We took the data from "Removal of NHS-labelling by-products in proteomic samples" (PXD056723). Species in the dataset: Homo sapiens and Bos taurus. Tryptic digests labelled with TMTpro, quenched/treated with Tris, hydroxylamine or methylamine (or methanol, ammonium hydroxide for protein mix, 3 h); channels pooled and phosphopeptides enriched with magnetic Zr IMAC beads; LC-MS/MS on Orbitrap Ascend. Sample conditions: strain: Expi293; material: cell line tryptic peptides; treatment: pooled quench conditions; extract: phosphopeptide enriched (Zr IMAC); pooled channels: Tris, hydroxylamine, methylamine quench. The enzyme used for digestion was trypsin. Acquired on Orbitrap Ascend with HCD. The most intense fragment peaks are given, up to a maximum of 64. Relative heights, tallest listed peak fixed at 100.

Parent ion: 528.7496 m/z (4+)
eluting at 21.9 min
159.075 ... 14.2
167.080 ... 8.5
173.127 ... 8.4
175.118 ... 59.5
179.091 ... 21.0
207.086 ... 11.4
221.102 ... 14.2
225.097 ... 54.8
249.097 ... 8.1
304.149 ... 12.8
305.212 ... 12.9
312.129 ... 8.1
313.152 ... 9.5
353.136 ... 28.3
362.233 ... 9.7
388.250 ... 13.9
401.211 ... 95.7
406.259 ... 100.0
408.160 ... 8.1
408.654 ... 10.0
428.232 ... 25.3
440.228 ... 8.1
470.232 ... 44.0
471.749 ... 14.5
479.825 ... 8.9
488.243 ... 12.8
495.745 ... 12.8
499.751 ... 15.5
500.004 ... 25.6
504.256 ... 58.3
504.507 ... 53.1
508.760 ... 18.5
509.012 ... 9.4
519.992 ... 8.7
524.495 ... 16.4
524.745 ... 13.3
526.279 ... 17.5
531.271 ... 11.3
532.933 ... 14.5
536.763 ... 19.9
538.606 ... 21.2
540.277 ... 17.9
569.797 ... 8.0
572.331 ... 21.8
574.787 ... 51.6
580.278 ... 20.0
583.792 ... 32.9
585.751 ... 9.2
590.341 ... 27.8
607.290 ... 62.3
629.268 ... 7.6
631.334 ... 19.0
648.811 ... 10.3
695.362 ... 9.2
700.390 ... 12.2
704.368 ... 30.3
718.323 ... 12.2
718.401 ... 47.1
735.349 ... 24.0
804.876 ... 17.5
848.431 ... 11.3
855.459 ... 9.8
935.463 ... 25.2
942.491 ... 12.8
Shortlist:
#1 [TMTpro]-TPSQHSHSIQHS[Phospho]PER | 99%
Mods: a TMTpro tag on the N-terminus and phosphorylation on S12 | Molecular formula: C79[13C]7H136N27[15N]2O31P | Calculated mass: 2110.9870 Da | Explained intensity: 79% | Cleavages seen: 10 of 14 | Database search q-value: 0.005 | Observed mass: 2110.969 Da
Ions assigned: 175.118 y1; 401.211 y3; 353.136 y5^2; 585.751 y9^2; 629.268 y10^2; 406.259 b1; 590.341 b3; 718.401 b4; 855.459 b5; 428.232 b5^2; 942.491 b6; 471.749 b6^2; 540.277 b7^2; 583.792 b8^2; 704.368 b10^2; 470.232 y4-98; 607.290 y5-98; 304.149 y5-98^2; 735.349 y6-98; 408.160 y6-18^2; 408.654 y6-17^2; 848.431 y7-98; 935.463 y8-98; 536.763 y9-98^2; 580.278 y10-98^2; 648.811 y11-98^2; 804.876 y14-98^2; 572.331 b3-18; 700.390 b4-18; 531.271 b7-18^2; 574.787 b8-18^2; 631.334 b9-18^2; 695.362 b10-18^2; 504.256 prec-98^4; 524.495 prec-17^4; 207.086 int HS-18; 225.097 int HS; 312.129 int SHS; 305.212 whole tag; 504.507 prec-98^4 13C; 524.745 prec-17^4 13C